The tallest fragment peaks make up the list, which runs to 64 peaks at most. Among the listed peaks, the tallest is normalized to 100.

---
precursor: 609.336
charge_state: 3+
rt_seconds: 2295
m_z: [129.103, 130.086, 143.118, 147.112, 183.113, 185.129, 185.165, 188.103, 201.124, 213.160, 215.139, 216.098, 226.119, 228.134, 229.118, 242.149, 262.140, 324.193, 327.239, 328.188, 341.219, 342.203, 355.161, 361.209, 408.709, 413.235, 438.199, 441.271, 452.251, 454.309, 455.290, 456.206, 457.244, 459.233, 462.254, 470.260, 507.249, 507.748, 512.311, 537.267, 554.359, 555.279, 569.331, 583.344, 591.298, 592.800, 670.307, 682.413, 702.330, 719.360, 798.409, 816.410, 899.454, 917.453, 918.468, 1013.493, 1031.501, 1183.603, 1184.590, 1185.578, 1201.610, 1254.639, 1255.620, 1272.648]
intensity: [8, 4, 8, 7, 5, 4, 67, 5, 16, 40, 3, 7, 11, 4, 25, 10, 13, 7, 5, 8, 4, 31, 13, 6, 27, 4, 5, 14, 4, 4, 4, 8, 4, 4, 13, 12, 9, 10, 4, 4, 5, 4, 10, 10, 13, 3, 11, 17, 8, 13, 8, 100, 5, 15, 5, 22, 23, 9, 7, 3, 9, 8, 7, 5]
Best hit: LVEVIAGINTPQETVDK
Certainty: 99%
Modifications: none; Bond coverage: 15 of 16; Protein's organism: Anaerostipes caccae; Observed mass: 1824.986 Da; Residues whose order the peaks leave open: L1-V2
Annotated peaks: y1-H2O at 129.103, y1-NH3 at 130.086, y1 at 147.112, TV-H2O internal at 183.113, IA internal at 185.129, a2 at 185.165, NT-CO internal at 188.103, TV internal at 201.124, b2 at 213.160, NT internal at 216.098, PQ internal at 226.119, IN internal at 228.134, VE internal at 229.118, IAG internal at 242.149, y2 at 262.140, b3-H2O at 324.193, VEV internal at 328.188, VIAG internal at 341.219, b3 at 342.203, PQE internal at 355.161, y3 at 361.209, y7²⁺ at 408.709, b4 at 441.271, TPQE internal at 456.206, y8²⁺ at 459.233, y4 at 462.254, y9-H2O²⁺ at 507.249, y9-H2O²⁺ iso1 at 507.748, b5 at 554.359, PQETV internal at 555.279, y5 at 591.298, PQETVD internal at 670.307, b7 at 682.413, y6-NH3 at 702.330, y6 at 719.360, y7 at 816.410, y8-H2O at 899.454, y8 at 917.453, y9-H2O at 1013.493, y9 at 1031.501, y11-H2O at 1183.603, y11-NH3 at 1184.590, y11 at 1201.610, y12-H2O at 1254.639, y12-NH3 at 1255.620, y12 at 1272.648

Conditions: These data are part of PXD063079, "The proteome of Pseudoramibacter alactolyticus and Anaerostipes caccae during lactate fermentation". The study covers Anaerostipes caccae and Pseudoramibacter alactolyticus. Recorded for this sample: material: cells; time: mid-exponential phase. Proteolytic enzyme: trypsin. Acquisition: HCD on Q Exactive.